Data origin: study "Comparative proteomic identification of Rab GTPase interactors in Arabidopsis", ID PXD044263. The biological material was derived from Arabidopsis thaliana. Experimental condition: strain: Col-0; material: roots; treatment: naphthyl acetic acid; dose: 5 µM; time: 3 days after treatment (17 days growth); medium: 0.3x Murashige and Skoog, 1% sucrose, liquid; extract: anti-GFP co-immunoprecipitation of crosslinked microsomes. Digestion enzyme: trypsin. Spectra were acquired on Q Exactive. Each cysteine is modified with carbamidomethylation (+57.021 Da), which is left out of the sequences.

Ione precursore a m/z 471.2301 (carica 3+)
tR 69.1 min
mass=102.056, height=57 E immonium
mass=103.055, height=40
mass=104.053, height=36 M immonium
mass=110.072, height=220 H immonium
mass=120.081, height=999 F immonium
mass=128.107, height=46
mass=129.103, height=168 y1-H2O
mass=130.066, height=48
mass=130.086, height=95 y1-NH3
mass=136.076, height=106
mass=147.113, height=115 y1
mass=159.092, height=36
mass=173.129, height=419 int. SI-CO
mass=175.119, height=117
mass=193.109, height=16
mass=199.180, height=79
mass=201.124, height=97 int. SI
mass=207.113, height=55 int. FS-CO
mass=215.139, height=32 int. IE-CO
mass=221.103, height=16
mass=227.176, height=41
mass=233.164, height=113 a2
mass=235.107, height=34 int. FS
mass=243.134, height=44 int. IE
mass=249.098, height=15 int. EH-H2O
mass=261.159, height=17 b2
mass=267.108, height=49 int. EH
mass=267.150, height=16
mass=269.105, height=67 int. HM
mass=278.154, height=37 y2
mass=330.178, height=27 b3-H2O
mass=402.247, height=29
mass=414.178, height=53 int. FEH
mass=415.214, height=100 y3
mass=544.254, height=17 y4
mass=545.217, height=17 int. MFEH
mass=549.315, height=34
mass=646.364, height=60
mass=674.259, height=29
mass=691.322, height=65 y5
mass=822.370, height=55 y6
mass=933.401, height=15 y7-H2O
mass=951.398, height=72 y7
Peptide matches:
#1 IFSIEMFEHMK [high]
Mods: none | Elemental formula: C65H98N14O17S2 | Order not shown by the fragments: I1-F2, S3-I4